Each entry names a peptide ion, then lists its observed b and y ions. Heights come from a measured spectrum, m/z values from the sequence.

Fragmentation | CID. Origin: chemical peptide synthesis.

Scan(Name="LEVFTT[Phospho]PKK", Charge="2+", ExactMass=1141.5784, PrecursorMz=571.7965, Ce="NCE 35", mz=[900.459, 553.275, 801.391, 243.134, 450.733, 654.322, 372.261, 342.202, 515.254, 996.480, 489.271, 401.199, 590.318, 327.665, 498.744, 771.332, 1029.502, 275.208], ab=[100, 85, 65, 63, 46, 27, 26, 23, 15, 8, 7, 5, 5, 3, 3, 3, 3, 2], label=["y7", "y4", "y6", "b2", "y7^2", "y5", "y3", "b3", "y8^2", "b8", "b4", "y6^2", "b5", "y5^2", "b8^2", "b6", "y8", "y2"])

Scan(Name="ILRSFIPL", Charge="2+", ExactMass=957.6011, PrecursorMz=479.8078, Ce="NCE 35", mz=[730.461, 414.261, 229.155, 827.514, 617.377, 342.239, 423.266, 470.309, 732.440, 383.277, 227.175, 845.524, 576.339], ab=[100, 75, 73, 32, 28, 21, 10, 7, 7, 5, 2, 2, 1], label=["b6", "b7^2", "y2", "b7", "b5", "y3", "y7^2", "b4", "y6", "b3", "b2", "y7", "y5"])

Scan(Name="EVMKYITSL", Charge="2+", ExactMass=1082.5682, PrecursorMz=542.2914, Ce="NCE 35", mz=[476.744, 320.182, 219.134, 596.329, 477.770, 855.464, 764.401, 724.424, 865.449, 952.481, 428.236, 433.266, 229.118, 488.254, 360.159, 651.317], ab=[100, 93, 49, 49, 39, 33, 26, 25, 20, 18, 13, 11, 10, 8, 5, 3], label=["b8^2", "y3", "y2", "y5", "y8^2", "y7", "b6", "y6", "b7", "b8", "y7^2", "y4", "b2", "b4", "b3", "b5"])

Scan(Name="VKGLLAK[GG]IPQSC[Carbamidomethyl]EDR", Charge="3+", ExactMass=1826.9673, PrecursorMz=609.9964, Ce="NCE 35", mz=[891.362, 446.185, 800.909, 469.313, 582.397, 937.619, 659.314, 715.856, 666.251, 511.360, 824.535, 502.727, 827.435, 581.869, 579.219, 398.276, 623.796, 228.171, 412.771, 794.310, 1004.447, 517.840, 769.922, 772.398, 290.146, 419.188, 705.400, 625.385, 175.119, 864.957, 199.642, 285.192], ab=[100, 94, 73, 63, 45, 45, 25, 25, 23, 21, 16, 14, 14, 13, 10, 9, 9, 8, 8, 8, 8, 7, 6, 6, 5, 4, 4, 3, 2, 2, 1, 1], label=["y7", "y7^2", "y13^2", "b8^2", "b6", "b8", "y10^2", "y11^2", "y5", "b5", "b7", "y8^2", "b14^2", "b10^2", "y4", "b4", "y9^2", "b2", "b7^2", "y6", "y8", "b9^2", "b13^2", "y12^2", "y2", "y3", "b12^2", "b11^2", "y1", "y14^2", "b4^2", "b3"])

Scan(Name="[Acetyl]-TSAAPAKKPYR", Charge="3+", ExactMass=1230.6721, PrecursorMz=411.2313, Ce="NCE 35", mz=[399.229, 544.814, 465.780, 501.298, 430.261, 302.135, 435.235, 373.172], ab=[100, 100, 37, 12, 11, 2, 2, 1], label=["b8^2", "y10^2", "y8^2", "y9^2", "y7^2", "b3", "y3", "b4"])

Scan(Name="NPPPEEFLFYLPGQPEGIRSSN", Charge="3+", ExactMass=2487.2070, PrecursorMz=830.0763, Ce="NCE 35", mz=[571.283, 1141.560, 1347.662, 859.427, 1071.515, 1234.578, 811.362, 627.826, 1091.552, 1178.584, 430.217, 463.226, 762.374, 1090.537, 709.357, 924.446, 987.485, 633.331, 1042.010, 1044.507, 1254.644, 1629.795, 782.891, 1417.707, 664.294, 1135.068, 576.310, 912.968, 977.489, 1139.063, 1187.589, 494.246, 535.251, 1444.715, 1501.736, 307.125], ab=[100, 92, 77, 72, 49, 46, 35, 28, 18, 17, 16, 15, 15, 14, 13, 11, 9, 8, 8, 8, 8, 8, 7, 6, 5, 5, 4, 4, 4, 4, 4, 2, 2, 2, 2, 1], label=["y11^2", "y11", "b11", "y8", "b9", "b10", "b7", "y12^2", "b19^2", "b21^2", "y8^2", "y4", "y7", "y19^2", "y13^2", "b8", "y9", "y6", "y18^2", "y10", "y12", "b14", "y14^2", "y13", "b6", "b20^2", "y5", "y16^2", "y17^2", "y20^2", "y21^2", "y9^2", "b5", "b12", "b13", "y3"])

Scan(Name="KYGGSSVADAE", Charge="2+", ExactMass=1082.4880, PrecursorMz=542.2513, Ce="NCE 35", mz=[936.442, 679.341, 865.405, 750.378, 468.725, 405.162, 219.098, 493.241, 334.124, 433.206, 504.230, 580.273, 792.337, 406.208, 735.316, 591.262, 292.166, 349.187, 375.693, 678.294, 955.400, 247.124, 340.174], ab=[100, 76, 72, 63, 56, 35, 27, 19, 16, 15, 13, 11, 11, 8, 8, 7, 5, 4, 4, 4, 2, 1, 1], label=["b10", "b7", "b9", "b8", "b10^2", "y4", "y2", "b5", "y3", "b9^2", "y5", "b6", "y9", "b4", "y8", "y6", "b2", "b3", "b8^2", "y7", "y10", "b5^2", "b7^2"])

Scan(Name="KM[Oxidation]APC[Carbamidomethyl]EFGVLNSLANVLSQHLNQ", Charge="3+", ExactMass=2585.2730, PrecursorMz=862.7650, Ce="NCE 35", mz=[1220.609, 1163.588, 930.971, 726.353, 839.437, 1123.585, 732.355, 1038.516, 767.873, 825.452, 1052.548, 874.429, 1107.046, 775.918, 1156.079, 974.487, 1036.459, 511.262, 853.963, 938.505, 719.376, 733.301, 1149.543, 639.321, 675.813, 1229.596, 632.297, 575.275, 880.369, 1120.560, 927.497, 937.391, 1236.670, 347.175, 662.354, 1263.586, 1323.702, 261.119, 518.733, 604.258, 618.838, 992.018, 374.203, 469.199, 526.778, 562.296, 1072.034, 1350.618, 1437.745, 1463.702, 469.756], ab=[100, 83, 82, 64, 48, 33, 32, 28, 27, 26, 24, 23, 21, 20, 20, 19, 15, 12, 12, 11, 10, 10, 10, 9, 9, 9, 7, 6, 6, 6, 5, 5, 5, 4, 4, 4, 4, 3, 3, 3, 3, 3, 2, 2, 2, 2, 2, 2, 2, 2, 1], label=["b22^2", "b21^2", "b17^2", "y6", "y7", "y10", "b13^2", "b19^2", "b14^2", "y15^2", "y9", "b16^2", "b20^2", "y14^2", "y21^2", "b18^2", "b9", "y4", "y16^2", "y8", "y13^2", "b6", "b10", "y5", "b12^2", "y22^2", "b11^2", "b10^2", "b7", "y20^2", "y17^2", "b8", "y11", "b3", "y12^2", "b11", "y12", "y2", "b9^2", "b5", "y11^2", "y18^2", "y3", "b8^2", "y9^2", "y10^2", "y19^2", "b12", "y13", "b13", "y8^2"])

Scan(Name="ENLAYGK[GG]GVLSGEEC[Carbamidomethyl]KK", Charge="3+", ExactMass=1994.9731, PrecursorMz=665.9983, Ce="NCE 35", mz=[820.409, 703.359, 784.891, 648.299, 876.951, 553.779, 475.734, 837.377, 419.192, 750.345, 591.277, 357.177, 564.281, 674.848, 933.973, 950.461, 244.093, 375.676, 428.214, 925.441, 435.238, 523.767, 652.336, 525.268, 580.309, 623.825, 693.324, 716.857, 861.394, 890.437, 1106.551, 282.644, 347.165, 781.378], ab=[100, 91, 86, 24, 24, 17, 14, 12, 10, 8, 6, 5, 5, 5, 5, 5, 4, 4, 4, 4, 3, 3, 3, 2, 2, 2, 2, 2, 2, 2, 2, 1, 1, 1], label=["y14^2", "y12^2", "y13^2", "b6", "y15^2", "y10^2", "y8^2", "y7", "y7^2", "y6", "b5", "b3", "y4", "y11^2", "y16^2", "y8", "b2", "y6^2", "b4", "b16^2", "y3", "b9^2", "b12^2", "y9^2", "b10^2", "b11^2", "y5", "b13^2", "b15^2", "b7", "y10", "y4^2", "y5^2", "b14^2"])

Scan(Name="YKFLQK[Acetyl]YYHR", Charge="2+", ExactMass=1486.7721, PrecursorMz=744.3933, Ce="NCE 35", mz=[1196.621, 936.469, 1049.553, 598.814, 808.410, 638.305, 1313.668, 662.862, 475.241, 439.234, 850.482, 1176.609, 1013.545, 312.178, 552.318, 680.377, 657.338, 292.166, 468.738, 525.280, 404.709, 425.745, 588.808], ab=[100, 82, 74, 66, 64, 50, 39, 31, 29, 25, 22, 22, 18, 15, 15, 15, 14, 13, 6, 4, 2, 2, 1], label=["y8", "y6", "y7", "y8^2", "y5", "y4", "b9", "y9^2", "y3", "b3", "b6", "b8", "b7", "y2", "b4", "b5", "b9^2", "b2", "y6^2", "y7^2", "y5^2", "b6^2", "b8^2"])

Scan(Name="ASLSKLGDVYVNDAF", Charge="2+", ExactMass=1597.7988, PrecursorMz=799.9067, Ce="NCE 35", mz=[871.488, 728.325, 1133.620, 1034.552, 717.367, 681.849, 600.372, 772.420, 565.262, 1112.526, 657.393, 466.193, 999.442, 1247.663, 720.872, 827.393, 664.330, 764.388, 487.287, 942.420, 1240.621, 1362.690, 329.200, 567.314, 1327.653, 359.193, 624.335, 352.150, 517.779, 1433.727, 237.123], ab=[100, 65, 46, 38, 29, 21, 19, 19, 15, 15, 13, 9, 9, 9, 7, 7, 6, 6, 5, 5, 5, 5, 4, 4, 4, 3, 3, 2, 2, 2, 1], label=["b9", "y6", "b11", "b10", "b14^2", "b13^2", "b6", "b8", "y5", "y10", "b7", "y4", "y9", "b12", "y13^2", "y7", "y12^2", "y14^2", "b5", "y8", "y11", "b13", "b7^2", "b11^2", "y12", "b4", "b12^2", "y3", "b10^2", "b14", "y2"])

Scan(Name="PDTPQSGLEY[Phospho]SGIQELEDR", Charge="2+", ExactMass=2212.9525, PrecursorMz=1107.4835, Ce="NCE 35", mz=[950.920, 1058.957, 1001.444, 1046.511, 1289.541, 1588.689, 789.374, 1675.721, 959.479, 925.426, 902.458, 1312.509, 1418.583, 1531.668, 661.315, 532.273, 1168.456, 1425.593, 796.384, 1553.652, 419.188, 1682.695, 1900.832, 539.246, 1255.488, 1795.779, 1924.821, 626.278, 683.299, 709.795, 794.848, 838.364, 645.274], ab=[100, 58, 49, 37, 35, 27, 25, 23, 21, 20, 18, 15, 13, 13, 12, 9, 9, 8, 7, 7, 5, 5, 5, 4, 4, 4, 4, 3, 2, 2, 2, 2, 1], label=["y16^2", "y18^2", "y17^2", "y9", "y10", "y13", "y6", "y14", "y8", "b9", "y7", "b12", "y11", "y12", "y5", "y4", "b10", "b13", "b8", "b14", "y3", "b15", "y16", "b5", "b11", "b16", "b17", "b6", "b7", "y11^2", "y13^2", "y14^2", "y10^2"])

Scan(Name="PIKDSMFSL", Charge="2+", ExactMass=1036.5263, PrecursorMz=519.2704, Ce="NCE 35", mz=[819.407, 827.397, 219.134, 453.723, 454.266, 672.339, 906.439, 366.202, 211.144, 940.481, 410.207, 541.298, 339.239, 497.243, 584.275, 699.302, 414.202, 470.744], ab=[100, 96, 58, 57, 33, 32, 22, 21, 18, 16, 11, 8, 7, 7, 4, 4, 2, 1], label=["b7", "y7", "y2", "b8^2", "b4", "b6", "b8", "y3", "b2", "y8", "b7^2", "b5", "b3", "y4", "y5", "y6", "y7^2", "y8^2"])